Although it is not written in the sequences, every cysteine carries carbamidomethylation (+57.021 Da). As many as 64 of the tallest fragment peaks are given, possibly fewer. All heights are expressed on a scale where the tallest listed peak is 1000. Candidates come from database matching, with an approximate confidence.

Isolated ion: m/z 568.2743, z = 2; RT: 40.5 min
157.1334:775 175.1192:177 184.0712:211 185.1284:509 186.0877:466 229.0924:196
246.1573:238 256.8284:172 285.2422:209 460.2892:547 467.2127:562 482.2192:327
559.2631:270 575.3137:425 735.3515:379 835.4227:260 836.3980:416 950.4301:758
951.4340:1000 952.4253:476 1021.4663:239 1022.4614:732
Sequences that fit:
1) IADTCN[Deamidated]TLAR (secure, 99%)
Matched intensity: 65%; Backbone bonds with an ion: 8 of 9; Organism: Aquifex aeolicus; Measured neutral mass: 1134.534 Da; Stretches of unproven order: T7-L8
Matched peaks:
157.1334:775(a2) 175.1192:177(y1) 184.0712:211(?) 185.1284:509(b2) 186.0877:466(?) 229.0924:196(?)
246.1573:238(y2) 256.8284:172(?) 285.2422:209(?) 460.2892:547(y4) 467.2127:562(y8-H2O^2) 482.2192:327(?)
559.2631:270(precursor-H2O^2) 575.3137:425(y5) 735.3515:379(y6) 835.4227:260(?) 836.3980:416(y7) 950.4301:758(?)
951.4340:1000(y8) 952.4253:476(?) 1021.4663:239(?) 1022.4614:732(y9)

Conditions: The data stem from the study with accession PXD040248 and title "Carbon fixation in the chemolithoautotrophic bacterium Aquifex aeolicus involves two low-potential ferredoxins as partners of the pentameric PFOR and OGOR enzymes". The biological material was derived from Aquifex aeolicus. Sample conditions: strain: VF5; material: cells; medium: SME mineral medium with H2/CO2 and thiosulfate; time: late exponential phase; extract: soluble fraction. Digestion was done with trypsin. MS/MS on Q Exactive, fragmentation by HCD.